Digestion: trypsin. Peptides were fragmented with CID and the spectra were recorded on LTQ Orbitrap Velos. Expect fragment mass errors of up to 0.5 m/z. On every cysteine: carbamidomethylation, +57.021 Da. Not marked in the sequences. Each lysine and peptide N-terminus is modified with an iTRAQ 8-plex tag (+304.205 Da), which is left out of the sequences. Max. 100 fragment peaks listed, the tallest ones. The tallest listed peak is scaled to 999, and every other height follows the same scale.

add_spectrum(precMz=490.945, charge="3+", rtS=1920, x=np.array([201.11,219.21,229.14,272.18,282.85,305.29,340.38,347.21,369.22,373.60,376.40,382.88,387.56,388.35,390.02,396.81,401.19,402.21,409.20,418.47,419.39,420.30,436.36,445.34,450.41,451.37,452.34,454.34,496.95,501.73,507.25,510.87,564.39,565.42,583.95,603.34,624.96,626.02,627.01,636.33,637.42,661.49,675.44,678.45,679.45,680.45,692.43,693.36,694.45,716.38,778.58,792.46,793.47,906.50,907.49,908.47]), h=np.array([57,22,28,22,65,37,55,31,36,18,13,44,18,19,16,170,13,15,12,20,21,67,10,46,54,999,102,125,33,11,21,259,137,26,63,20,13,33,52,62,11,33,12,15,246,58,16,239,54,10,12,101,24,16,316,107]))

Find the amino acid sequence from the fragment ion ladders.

The precursor is at m/z 490.945, its charge is 3+, and its neutral mass is 1469.813 Da.

y-ion ladder, read starting at the C-terminus, from H2O plus a proton (19.018):
y1 451.37: +432.35 = K(+304.21)
y2 564.39: +113.02 = L/I
y3 679.45: +115.06 = D
y4 778.58: +99.13 = V
From the end of the y ladder to the whole peptide (MH+): 692.24 = a gap, left open

b series | from N-terminus | start H+ (1.007):
b1 420.30: +419.29 = D with the terminal +304.21
b2 507.25: +86.95 = S
b3 636.33: +129.08 = E
b4 693.36: +57.03 = G
b5 792.46: +99.10 = V
b6 907.49: +115.03 = D
MH+ minus water minus the last b ion: 545.32 = possibly K(+304.21) + L/I (order not shown)

The match is the peptide DSEGVDIK. Its calculated mass is 1469.819 Da. Note that the steps do not separate L from I.

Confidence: secure, 99%
Peak identities:
451.37 y(1)+
907.49 b(6)+
510.87 b(7)++
679.45 y(3)+
693.36 b(4)+
396.81 b(5)++
564.39 y(2)+
454.34 b(6)++
908.47 b(6)+ isotope
452.34 y(1)+ isotope
792.46 b(5)+
420.30 b(1)+
282.85 y(2)++
636.33 b(3)+
680.45 y(3)+ isotope
340.38 y(3)++
694.45 b(4)+ isotope
445.34 b(6)-H2O++
661.49 y(3)-H2O+
347.21 b(4)++
565.42 y(2)+ isotope
793.47 b(5)+ isotope
507.25 b(2)+
418.47 y(5)++
778.58 y(4)+
637.42 b(3)+ isotope